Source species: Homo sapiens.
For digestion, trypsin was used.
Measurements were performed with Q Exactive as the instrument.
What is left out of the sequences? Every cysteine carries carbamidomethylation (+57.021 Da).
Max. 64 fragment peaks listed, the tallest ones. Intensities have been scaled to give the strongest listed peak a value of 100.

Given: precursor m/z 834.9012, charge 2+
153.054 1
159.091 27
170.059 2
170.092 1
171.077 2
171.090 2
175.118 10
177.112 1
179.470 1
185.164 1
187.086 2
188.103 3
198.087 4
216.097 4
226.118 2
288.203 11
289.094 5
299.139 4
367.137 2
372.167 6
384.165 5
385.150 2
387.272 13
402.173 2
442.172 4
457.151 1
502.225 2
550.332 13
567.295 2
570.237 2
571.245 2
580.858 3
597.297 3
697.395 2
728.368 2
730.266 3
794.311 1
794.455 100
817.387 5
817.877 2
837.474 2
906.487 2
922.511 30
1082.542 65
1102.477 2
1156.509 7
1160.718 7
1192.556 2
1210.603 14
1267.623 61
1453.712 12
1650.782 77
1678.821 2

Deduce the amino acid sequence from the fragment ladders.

The neutral mass is 1667.788 Da for the 2+ precursor at m/z 834.9012.

Series: y; read from: C-terminus; start: water plus a proton (19.018):
y1 175.118: +156.100 = R
y2 288.203: +113.085 = L/I
y3 387.272: +99.069 = V
y4 550.332: +163.060 = Y
y5 697.395: +147.063 = F
y6 794.455: +97.060 = P
y7 922.511: +128.056 = Q
y8 1082.542: +160.031 = C(+57.02)
y9 1210.603: +128.061 = Q
y10 1267.623: +57.020 = G
y11 1453.712: +186.089 = W
Mass difference, last y ion to MH+: 215.08 = a gap that fits N + T, or Q + S (order open)

b series, reading in from the N-terminus, initial value a proton (1.007):
b2 216.097: +215.090 = a gap that fits N + T, or Q + S (order open)
b3 402.173: +186.076 = W

That gives (215.090 Da)WGQCQPFYVLR; these steps do not settle the rest. Read L as L or I.

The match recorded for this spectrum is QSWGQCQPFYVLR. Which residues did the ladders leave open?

215.090: QS, 215.091 by calculation
Peptide mass: 1667.788 Da (calculated).

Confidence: 0.99
Explained peaks: y6 794.455, y8 1082.542, y10 1267.623, y7 922.511, immonium W 159.091, y9 1210.603, y4 550.332, y3 387.272, y11 1453.712, y2 288.203, y1 175.118, internal-WGQ 372.167, b3-H2O 384.165, internal-QC 289.094, b2-H2O 198.087, b2 216.097, b4-NH3 442.172, a2 188.103, b6-NH3 730.266, y9-NH3++ 597.297, b3-NH3 385.150, b3 402.173, internal-QP 226.118, b5-NH3 570.237, y5 697.395